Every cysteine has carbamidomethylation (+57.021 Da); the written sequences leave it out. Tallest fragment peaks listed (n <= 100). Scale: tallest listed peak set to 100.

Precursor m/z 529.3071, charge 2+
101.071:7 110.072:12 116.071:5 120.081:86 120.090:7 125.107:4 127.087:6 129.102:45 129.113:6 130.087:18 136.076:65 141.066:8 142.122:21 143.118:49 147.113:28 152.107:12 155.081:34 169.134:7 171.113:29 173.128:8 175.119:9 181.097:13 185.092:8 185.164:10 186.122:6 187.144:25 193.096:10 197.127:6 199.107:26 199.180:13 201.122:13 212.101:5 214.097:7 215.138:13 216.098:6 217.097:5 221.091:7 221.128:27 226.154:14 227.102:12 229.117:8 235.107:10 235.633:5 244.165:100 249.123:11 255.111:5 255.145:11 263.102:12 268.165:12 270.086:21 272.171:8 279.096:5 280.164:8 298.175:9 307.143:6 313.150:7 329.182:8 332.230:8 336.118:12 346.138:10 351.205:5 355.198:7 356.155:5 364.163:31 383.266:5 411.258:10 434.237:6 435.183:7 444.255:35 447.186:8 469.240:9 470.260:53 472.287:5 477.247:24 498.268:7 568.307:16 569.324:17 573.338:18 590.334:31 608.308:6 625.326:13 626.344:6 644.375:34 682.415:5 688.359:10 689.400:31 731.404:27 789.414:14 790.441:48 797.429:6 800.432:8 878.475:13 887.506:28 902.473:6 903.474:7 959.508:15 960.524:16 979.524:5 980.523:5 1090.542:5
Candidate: GIPTVLIGCK
P(correct): 99%
Chemical formula: C47H84N12O13S | Calculated mass: 1056.6002 Da | Precursor mass error: -0.5 ppm | Share of listed intensity explained: 29% | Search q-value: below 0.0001 | Observed mass: 1056.600 Da | Order taken from the database: G1-I2
Interpreted peaks: 129.10 -> y1-18 | 130.09 -> y1-17 | 143.12 -> a2 | 147.11 -> y1 | 171.11 -> b2 | 268.17 -> b3 | 280.16 -> internal PTV-18 | 298.18 -> internal PTV | 307.14 -> y2 | 351.21 -> b4-18 | 364.16 -> y3 | 383.27 -> internal VLIG | 411.26 -> internal IPTV | 444.26 -> y8(2+) | 477.25 -> y4 | 590.33 -> y5 | 689.40 -> y6 | 790.44 -> y7 | 887.51 -> y8

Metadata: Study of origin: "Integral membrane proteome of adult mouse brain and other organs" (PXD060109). Taxon: Mus musculus. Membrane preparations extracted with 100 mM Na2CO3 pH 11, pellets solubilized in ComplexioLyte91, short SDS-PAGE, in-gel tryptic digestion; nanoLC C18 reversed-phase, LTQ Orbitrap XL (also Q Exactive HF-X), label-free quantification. The protein sample was treated with trypsin for digestion.